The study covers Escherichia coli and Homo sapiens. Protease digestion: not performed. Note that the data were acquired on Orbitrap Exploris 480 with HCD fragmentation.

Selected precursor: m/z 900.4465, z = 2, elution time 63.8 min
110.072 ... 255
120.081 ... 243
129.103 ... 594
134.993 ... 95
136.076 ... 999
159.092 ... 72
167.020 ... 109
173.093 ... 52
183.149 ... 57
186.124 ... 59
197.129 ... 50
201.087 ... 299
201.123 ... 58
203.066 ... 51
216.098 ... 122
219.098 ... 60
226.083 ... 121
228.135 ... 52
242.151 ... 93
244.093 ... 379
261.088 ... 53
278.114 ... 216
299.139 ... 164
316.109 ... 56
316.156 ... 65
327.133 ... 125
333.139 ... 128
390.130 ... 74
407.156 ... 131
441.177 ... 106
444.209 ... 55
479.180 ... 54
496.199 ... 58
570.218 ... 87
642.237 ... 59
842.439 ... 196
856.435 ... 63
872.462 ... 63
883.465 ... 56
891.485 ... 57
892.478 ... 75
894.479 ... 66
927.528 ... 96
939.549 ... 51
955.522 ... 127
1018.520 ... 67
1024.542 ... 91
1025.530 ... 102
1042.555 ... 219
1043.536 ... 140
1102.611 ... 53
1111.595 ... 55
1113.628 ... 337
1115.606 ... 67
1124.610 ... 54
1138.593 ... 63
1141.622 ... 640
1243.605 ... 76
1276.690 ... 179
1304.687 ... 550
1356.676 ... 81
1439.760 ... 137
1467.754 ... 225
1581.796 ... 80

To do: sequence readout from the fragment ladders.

Given a precursor m/z of 900.4465 and a charge of 2+, the neutral mass equals 1798.878 Da.

Reading the y ions from the C-terminus, with water plus a proton (19.018) as the start:
y2 219.098: +200.080 = a gap consistent with A + E, or C + P
y3 333.139: +114.041 = N
y4 496.199: +163.060 = Y
y? 1243.605: +747.406 = a gap, left open
y? 1356.676: +113.071 = L/I
How far from the last y ion to MH+? 443.21 = a gap, left open

b ladder (N-terminus first), start = proton (1.007):
b2 203.066: +202.059 = a gap consistent with A + M, or C + V, or D + S
b3 316.156: +113.090 = L/I
b4 444.209: +128.053 = Q
b? 842.439: +398.230 = a gap, left open
b? 955.522: +113.083 = L/I
b? 1042.555: +87.033 = S
b? 1141.622: +99.067 = V
b? 1304.687: +163.065 = Y
b? 1467.754: +163.067 = Y
b? 1581.796: +114.042 = N
The gap from the last b ion to the whole peptide (MH+, less water) is 200.08, which corresponds to a gap consistent with A + E, or C + P

Joining the ladders at b 842.439 and y 1243.605: 285.15 = a gap consistent with E + R, or V + W

Reading, N- to C-terminus: [202.059]LQL[285.15]LSVYYN[200.080] (unresolved stretches are given as masses). Leu and Ile weigh the same, so both are written L.

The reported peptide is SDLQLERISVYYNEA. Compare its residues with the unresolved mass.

202.059 = SD (calculated 202.059)
285.15 = ER (calculated 285.144)
200.080 = EA (calculated 200.080)
Whole peptide: calculated 1798.874 Da, measured 1798.878.

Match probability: 99%
Matched peaks:
136.076 → immonium Y
1141.622 → b10
1304.687 → b11
244.093 → NE internal
1113.628 → a10
201.087 → y2-H2O
1467.754 → b12
1042.555 → b9
278.114 → YN internal
842.439 → b7
1276.690 → a11
299.139 → YY-CO internal
1439.760 → a12
407.156 → YNE internal
333.139 → y3
955.522 → b8
327.133 → YY internal
216.098 → NE-CO internal
226.083 → NE-H2O internal
441.177 → YYN internal
1025.530 → b9-NH3
927.528 → a8
242.151 → LQ internal
1024.542 → b9-H2O
570.218 → YYNE internal
1356.676 → y11
1581.796 → b13
1243.605 → y10
316.156 → b3
219.098 → y2
642.237 → y5-NH3
201.123 → IS internal
496.199 → y4
444.209 → b4
479.180 → y4-NH3
1124.610 → b10-NH3
203.066 → b2